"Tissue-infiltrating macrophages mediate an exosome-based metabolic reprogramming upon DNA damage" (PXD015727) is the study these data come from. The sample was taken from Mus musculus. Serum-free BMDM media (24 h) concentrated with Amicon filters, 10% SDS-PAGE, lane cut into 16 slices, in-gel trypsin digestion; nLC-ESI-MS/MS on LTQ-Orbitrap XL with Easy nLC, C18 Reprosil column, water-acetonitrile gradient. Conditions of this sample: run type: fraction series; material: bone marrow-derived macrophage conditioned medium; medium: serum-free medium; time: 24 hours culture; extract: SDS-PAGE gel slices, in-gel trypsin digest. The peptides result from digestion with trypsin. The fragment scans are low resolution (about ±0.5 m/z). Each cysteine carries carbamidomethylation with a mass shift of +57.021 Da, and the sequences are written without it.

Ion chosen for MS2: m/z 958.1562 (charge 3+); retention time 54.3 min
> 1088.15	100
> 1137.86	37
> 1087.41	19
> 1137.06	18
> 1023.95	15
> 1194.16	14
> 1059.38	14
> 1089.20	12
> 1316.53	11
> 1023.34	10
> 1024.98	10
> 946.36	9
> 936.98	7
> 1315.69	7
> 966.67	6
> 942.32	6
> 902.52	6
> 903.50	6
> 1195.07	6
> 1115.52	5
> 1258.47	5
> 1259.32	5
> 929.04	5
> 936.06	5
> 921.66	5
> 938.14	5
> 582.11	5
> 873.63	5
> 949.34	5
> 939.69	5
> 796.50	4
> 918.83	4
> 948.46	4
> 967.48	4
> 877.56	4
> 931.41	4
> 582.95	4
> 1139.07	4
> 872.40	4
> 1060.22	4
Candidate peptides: {"ELDELVGAIEEHFFQPQKYNLQPK": "90%"}
PTMs: none
Chemical formula: C132H198N32O40
Monoisotopic mass: 2871.4443 Da
Precursor mass error: +0.9 ppm
Intensity explained: 28%
Backbone bonds with an ion: 7 of 23
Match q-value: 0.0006
Protein's organism: Mus musculus
Observed mass: 2871.447 Da
Order not fixed by the main ion series: E1-L5, I9-E10, E11-Q15, P16-Y19, N20-K24
Labelled peaks: y9 1115.52 | y14 2+ 902.52 | y16 2+ 1023.95 | y17 2+ 1059.38 | y18 2+ 1087.41 | y19 2+ 1137.06 | b19 2+ 1137.86